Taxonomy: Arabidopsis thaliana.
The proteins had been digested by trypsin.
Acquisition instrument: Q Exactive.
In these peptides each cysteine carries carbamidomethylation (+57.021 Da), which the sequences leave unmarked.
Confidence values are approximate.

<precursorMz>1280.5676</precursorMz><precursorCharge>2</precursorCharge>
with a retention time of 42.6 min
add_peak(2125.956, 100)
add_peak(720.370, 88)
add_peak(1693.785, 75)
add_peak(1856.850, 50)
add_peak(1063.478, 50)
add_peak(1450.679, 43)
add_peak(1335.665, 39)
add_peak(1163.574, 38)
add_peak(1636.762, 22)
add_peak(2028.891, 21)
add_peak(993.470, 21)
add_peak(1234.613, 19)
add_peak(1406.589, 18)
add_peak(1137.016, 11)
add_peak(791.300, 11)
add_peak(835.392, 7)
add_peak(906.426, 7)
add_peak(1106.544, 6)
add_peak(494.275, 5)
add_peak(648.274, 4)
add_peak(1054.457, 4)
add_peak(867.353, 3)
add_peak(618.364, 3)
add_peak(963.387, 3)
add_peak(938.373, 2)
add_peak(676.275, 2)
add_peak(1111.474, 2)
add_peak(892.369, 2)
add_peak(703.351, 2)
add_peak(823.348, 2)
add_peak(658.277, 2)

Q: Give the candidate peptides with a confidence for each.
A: TGEFPGDYGWDTAGLSADPETFAR (99%)

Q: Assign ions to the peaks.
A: 494.275 [y4], 720.370 [y6], 835.392 [y7], 906.426 [y8], 993.470 [y9], 1106.544 [y10], 1163.574 [y11], 1234.613 [y12], 1335.665 [y13], 1450.679 [y14], 1636.762 [y15], 1693.785 [y16], 1856.850 [y17], 2028.891 [y19], 2125.956 [y20], 1063.478 [y20²⁺], 1137.016 [y21²⁺], 867.353 [b8], 703.351 [y6-NH3], 1054.457 [y20-H2O²⁺], 676.275 [internal PGDYGW]

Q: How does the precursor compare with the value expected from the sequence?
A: Theory gives m/z 1280.5668; the error is then +0.6 ppm.

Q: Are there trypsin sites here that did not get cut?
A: No, none.

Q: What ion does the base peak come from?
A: The peak at m/z 2125.956 is y20: the last 20 residues (PGDYGWDTAGLSADPETFAR), charge 1+.